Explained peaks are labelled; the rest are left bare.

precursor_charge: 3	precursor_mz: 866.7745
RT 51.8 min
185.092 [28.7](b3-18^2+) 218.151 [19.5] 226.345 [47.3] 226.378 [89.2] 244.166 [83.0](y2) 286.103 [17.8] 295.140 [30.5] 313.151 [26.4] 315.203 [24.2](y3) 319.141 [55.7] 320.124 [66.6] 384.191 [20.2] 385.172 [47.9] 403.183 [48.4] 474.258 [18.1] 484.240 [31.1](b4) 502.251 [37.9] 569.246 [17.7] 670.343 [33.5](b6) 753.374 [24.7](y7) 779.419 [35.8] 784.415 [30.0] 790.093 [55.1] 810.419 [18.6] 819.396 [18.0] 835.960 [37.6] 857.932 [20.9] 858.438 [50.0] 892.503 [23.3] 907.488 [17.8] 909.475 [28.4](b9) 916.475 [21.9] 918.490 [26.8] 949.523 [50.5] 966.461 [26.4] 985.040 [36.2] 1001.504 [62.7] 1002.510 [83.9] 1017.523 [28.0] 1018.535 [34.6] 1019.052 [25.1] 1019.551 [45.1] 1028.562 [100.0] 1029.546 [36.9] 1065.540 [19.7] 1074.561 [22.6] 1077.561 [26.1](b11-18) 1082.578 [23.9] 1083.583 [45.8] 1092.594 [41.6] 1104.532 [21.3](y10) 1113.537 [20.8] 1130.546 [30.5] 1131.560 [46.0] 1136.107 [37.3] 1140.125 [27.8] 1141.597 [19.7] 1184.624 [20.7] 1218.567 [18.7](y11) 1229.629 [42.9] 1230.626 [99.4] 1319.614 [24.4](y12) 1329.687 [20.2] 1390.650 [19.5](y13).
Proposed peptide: KEEPSVPAAVSLATNSTYYSTSAPK - probable, 90%
Modified residues: none | Formula: C114H180N28O41 | Monoisotopic mass: 2597.2861 Da | Species: Homo sapiens | Measured neutral mass: 2597.302 Da | Residues the ladder does not order: K1-P4, S5-V6, P7-A9, V10-L12, S16-Y18, Y19-S22, P24-K25

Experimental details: Source organism: Homo sapiens. The study tests whether a molecular glue-based PROTAC (CV2a), linking a 14-3-3/ERα stabilizer to a VHL ligand, stabilizes the 14-3-3/ERα complex in cells. MCF7 cells were treated with vehicle (DMSO) or 10 µM CV2a for 6 or 24 h, and endogenous 14-3-3 was immunoprecipitated and its interactors were profiled by label-free LC-MS/MS. Experimental condition: strain: MCF7; material: cells; extract: pan-14-3-3 immunoprecipitation. Digested with trypsin. The instrument was Orbitrap Exploris 480, and the fragmentation method was HCD.